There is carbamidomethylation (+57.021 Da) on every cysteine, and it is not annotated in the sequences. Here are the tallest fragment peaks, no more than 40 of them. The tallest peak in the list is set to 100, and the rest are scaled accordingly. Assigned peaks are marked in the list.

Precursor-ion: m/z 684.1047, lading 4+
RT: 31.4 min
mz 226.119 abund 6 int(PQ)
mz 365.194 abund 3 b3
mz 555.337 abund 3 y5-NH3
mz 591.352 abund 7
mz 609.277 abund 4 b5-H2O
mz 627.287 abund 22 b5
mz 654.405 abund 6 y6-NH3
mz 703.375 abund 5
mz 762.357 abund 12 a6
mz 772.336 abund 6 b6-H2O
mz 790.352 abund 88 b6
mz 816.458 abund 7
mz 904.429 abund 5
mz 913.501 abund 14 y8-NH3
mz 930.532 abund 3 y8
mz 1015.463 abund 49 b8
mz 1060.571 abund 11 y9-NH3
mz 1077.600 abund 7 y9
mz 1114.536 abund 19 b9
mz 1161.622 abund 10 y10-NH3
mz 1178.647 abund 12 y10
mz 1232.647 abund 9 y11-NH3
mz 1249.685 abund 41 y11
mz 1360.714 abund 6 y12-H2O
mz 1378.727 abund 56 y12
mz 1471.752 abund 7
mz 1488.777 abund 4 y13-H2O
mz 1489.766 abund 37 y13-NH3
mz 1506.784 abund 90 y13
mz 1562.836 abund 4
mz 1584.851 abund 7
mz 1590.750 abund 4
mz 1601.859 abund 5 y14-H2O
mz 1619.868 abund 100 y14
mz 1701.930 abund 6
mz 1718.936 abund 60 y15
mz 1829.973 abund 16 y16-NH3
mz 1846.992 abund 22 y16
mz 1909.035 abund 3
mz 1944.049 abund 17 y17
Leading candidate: HQVFDYPQVLQEATFCVVLRGAR
Estimated confidence: near certain
Mods: only the fixed ones | Monoisotopic mass: 2732.3857 Da | Mass error: +1.5 ppm | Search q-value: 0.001 | Protein match: Exostosin-2 (EXT2, Q93063) | Protein positions: 303-325 | Taxon: Homo sapiens | Precursor neutral mass: 2732.390 Da

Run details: Species: Homo sapiens. The peptides result from digestion with trypsin. The instrument in this experiment was Q Exactive.